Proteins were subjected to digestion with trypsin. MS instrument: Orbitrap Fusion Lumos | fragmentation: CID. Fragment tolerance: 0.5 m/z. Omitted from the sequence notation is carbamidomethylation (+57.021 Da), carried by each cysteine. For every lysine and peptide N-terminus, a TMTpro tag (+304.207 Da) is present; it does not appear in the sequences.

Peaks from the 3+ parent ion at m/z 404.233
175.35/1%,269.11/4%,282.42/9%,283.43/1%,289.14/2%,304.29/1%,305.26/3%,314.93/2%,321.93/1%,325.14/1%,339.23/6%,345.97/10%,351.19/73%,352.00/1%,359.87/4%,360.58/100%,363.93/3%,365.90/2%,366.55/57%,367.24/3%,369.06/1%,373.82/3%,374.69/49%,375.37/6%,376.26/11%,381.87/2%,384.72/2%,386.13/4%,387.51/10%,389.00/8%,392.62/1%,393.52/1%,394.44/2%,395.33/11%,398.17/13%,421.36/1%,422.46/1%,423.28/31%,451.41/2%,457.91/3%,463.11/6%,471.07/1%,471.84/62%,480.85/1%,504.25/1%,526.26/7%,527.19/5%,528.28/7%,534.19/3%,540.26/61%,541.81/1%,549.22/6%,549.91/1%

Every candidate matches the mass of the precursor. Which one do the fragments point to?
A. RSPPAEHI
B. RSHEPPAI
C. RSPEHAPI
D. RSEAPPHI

The answer is D. The b and y ion matches total 6 for A, 3 for B, 4 for C and 10 for D.

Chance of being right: 0.98
Labelled peaks: 269.11 -> y2, 360.58 -> b7(3+), 374.69 -> b4(2+), 398.17 -> p-18(3+), 423.28 -> b5(2+), 471.84 -> b6(2+), 534.19 -> y5, 540.26 -> b7(2+)